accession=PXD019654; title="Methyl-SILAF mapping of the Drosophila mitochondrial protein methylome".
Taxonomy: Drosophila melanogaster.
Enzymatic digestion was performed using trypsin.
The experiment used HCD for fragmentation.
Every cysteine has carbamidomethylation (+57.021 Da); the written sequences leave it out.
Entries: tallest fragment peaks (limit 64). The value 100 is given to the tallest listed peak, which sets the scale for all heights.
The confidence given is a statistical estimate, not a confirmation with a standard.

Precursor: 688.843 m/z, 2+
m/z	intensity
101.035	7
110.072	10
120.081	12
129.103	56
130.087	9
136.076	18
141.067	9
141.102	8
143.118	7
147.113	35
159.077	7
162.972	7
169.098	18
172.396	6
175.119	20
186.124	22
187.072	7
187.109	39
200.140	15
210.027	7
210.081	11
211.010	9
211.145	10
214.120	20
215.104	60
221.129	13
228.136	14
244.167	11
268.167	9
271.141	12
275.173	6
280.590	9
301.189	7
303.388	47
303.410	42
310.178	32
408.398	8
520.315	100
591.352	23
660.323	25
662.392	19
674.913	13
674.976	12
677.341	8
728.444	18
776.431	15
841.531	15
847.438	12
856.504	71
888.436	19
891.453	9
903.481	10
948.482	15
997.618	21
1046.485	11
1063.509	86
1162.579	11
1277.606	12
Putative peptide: VDVN(deam)GDNAAPLYK 0.99
Chemical formula: C60H93N15O22
Calculated mass: 1375.6620 Da
Backbone bonds with an ion: 11 of 12
Observed mass: 1375.671 Da
Residues whose order the peaks leave open: P10-L11
Labelled peaks:
mz,ion
129.103,y1-H2O
130.087,y1-NH3
136.076,Y immonium
141.102,int AP-CO
147.113,y1
169.098,int AP
187.109,a2
211.145,int PL
215.104,b2
310.178,y2
520.315,y4
591.352,y5
662.392,y6
776.431,y7
891.453,y8
948.482,y9
1046.485,y10-NH3
1063.509,y10
1162.579,y11
1277.606,y12